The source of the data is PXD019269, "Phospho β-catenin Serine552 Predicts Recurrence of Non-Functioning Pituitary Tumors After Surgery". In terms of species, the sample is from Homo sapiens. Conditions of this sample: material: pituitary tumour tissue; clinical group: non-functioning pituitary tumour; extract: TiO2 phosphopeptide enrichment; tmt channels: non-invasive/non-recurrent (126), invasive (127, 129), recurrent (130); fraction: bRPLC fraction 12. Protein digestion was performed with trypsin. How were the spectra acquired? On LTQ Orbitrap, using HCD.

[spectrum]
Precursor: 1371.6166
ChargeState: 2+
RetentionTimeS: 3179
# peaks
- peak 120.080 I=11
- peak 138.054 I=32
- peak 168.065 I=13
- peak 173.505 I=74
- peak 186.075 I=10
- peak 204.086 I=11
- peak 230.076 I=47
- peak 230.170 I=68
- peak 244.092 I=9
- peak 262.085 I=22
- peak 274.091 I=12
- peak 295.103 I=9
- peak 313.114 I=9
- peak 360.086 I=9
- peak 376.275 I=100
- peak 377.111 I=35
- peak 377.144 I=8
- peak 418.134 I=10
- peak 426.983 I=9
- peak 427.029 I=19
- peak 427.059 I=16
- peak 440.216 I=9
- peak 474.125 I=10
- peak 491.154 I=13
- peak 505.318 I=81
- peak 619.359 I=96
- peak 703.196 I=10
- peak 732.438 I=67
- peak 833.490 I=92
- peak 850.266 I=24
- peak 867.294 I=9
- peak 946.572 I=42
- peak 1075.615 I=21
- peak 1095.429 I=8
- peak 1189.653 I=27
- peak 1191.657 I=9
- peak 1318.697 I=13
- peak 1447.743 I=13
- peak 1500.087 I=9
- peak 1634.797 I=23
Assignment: DNM(+15.99)NDNFLEGEEENELTLNEK(+229.16), 99%
Elemental formula: C110[13C]4H177N28[15N]O47S | Calculated mass: 2741.2177 Da | Precursor mass error: +0.3 ppm | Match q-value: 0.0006
Fragment assignments:
- y1, 376.275
- y2, 505.318
- y3, 619.359
- y4, 732.438
- y5, 833.490
- y6, 946.572
- y7, 1075.615
- y8, 1189.653
- y9, 1318.697
- y10, 1447.743
- b2, 230.076
- b3, 377.111
- b4, 491.154
- b7, 867.294
- b3-CH4SO, 313.114
- b3-NH3, 360.086
- b4-NH3, 474.125
- b6-NH3, 703.196
- b7-NH3, 850.266
- internal-EN, 244.092
- internal-NM(+15.99), 262.085
- internal-DNF, 377.144
- immonium F, 120.080
- cleaved tag, 230.170